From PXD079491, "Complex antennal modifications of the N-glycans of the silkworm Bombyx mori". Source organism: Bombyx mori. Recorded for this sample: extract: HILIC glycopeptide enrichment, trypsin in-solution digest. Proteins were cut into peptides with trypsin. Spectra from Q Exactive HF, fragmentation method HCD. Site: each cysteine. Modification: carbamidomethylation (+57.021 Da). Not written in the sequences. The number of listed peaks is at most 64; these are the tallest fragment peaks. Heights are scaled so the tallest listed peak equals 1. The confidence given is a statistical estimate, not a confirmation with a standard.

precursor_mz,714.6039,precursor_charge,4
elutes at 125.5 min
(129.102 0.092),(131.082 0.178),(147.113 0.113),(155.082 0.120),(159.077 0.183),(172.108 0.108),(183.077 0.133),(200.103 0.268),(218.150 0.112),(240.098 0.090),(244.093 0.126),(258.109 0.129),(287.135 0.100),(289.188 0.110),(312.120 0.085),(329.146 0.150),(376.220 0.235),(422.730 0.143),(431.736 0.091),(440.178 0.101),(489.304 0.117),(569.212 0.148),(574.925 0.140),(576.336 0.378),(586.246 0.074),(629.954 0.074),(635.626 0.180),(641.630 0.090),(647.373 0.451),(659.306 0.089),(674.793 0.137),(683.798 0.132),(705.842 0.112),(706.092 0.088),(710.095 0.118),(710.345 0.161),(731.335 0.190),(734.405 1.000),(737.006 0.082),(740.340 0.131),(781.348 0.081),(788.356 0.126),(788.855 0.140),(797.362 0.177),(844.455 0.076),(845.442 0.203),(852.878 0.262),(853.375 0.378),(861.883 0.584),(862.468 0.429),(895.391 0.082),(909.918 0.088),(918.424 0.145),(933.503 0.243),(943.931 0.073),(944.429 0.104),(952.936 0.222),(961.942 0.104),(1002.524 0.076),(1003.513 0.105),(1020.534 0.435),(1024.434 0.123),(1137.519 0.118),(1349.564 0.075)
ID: QAEQELSDAHEQLNELSAQSASLSAAK, confident
Chemical formula: C117H191N35O48 | Monoisotopic mass: 2854.3581 Da | Share of listed intensity explained: 85% | Bonds covered: 18 of 26 | Order taken from the database: Q1-A2, Q4-E5, L6-Q12
Interpreted peaks:
129.10	y1-H2O
131.08	internal SA-CO
147.11	y1
159.08	internal SA
172.11	a2
183.08	b2-NH3
200.10	b2
218.15	y2
240.10	internal EQ-H2O
244.09	internal NE
258.11	internal EQ
287.14	internal SAQ
289.19	y3
312.12	b3-NH3
329.15	b3
376.22	y4
422.73	y9-H2O++
431.74	y9++
440.18	b4-NH3
489.30	y5
576.34	y6
586.25	b5
647.37	y7
674.79	b12-H2O++
683.80	b12++
710.10	parent-H2O++++
710.35	parent-NH3++++
731.34	b13-H2O++
734.41	y8
740.34	b13++
788.36	b14-H2O++
788.86	b14-NH3++
797.36	b14++
844.46	y9-H2O
845.44	y9-NH3
852.88	b15-H2O++
853.38	b15-NH3++
861.88	b15++
862.47	y9
909.92	b16-NH3++
918.42	b16++
933.50	y10
952.94	b17-H2O++
961.94	b17++
1002.52	y11-H2O
1003.51	y11-NH3
1020.53	y11
1349.56	b12-NH3